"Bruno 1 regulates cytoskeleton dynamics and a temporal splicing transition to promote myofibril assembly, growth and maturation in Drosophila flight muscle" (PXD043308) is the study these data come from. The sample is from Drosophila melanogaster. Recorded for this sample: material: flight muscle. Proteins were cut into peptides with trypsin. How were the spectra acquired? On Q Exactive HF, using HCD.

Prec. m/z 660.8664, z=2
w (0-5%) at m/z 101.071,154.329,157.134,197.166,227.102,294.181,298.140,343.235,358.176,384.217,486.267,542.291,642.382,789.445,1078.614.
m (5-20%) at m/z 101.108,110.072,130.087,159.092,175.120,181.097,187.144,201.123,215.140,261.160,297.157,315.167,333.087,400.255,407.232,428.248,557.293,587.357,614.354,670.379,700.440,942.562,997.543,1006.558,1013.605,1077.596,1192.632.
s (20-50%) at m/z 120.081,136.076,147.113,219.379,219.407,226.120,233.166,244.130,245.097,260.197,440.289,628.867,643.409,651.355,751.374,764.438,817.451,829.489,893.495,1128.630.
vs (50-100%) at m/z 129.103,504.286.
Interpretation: KDALELFPM[Oxidation]LK (confidence 0.99)
Chemical formula: C61H101N13O17S | Monoisotopic mass: 1319.7159 Da | Precursor mass error: +1.8 ppm | Backbone bonds with an ion: 10 of 10 | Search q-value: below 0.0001 | Source protein: Glycerol-3-phosphate dehydrogenase (Gpo1, Q7K569) | Protein's organism: Drosophila melanogaster | Residues whose order the peaks leave open: none
Fragment annotation: {"y1-H2O": 129.103, "y4": 504.286, "y4-CH4SO": 440.289, "immonium F": 120.081, "b7": 817.451, "prec-CH4SO²⁺": 628.867, "y1": 147.113, "b2": 244.130, "y10-CH4SO": 1128.630, "b2-H2O": 226.120, "y5": 651.355, "y7-CH4SO": 829.489, "y6": 764.438, "y2": 260.197, "int. LF-CO": 233.166, "int. PM[Oxidation]": 245.097, "y1-NH3": 130.087, "b3": 315.167, "y10": 1192.632, "y5-CH4SO": 587.357, "y9-CH4SO": 1013.605, "y6-CH4SO": 700.440, "b6": 670.379, "y9": 1077.596, "a4": 400.255, "a1": 101.108, "b3-H2O": 297.157, "b4": 428.248, "b5": 557.293, "y3": 407.232, "y8-CH4SO": 942.562, "y8": 1006.558, "int. LF": 261.160, "b9-CH4SO": 997.543, "b3-NH3": 298.140, "a6": 642.382, "b2-NH3": 227.102, "y3-CH4SO": 343.235}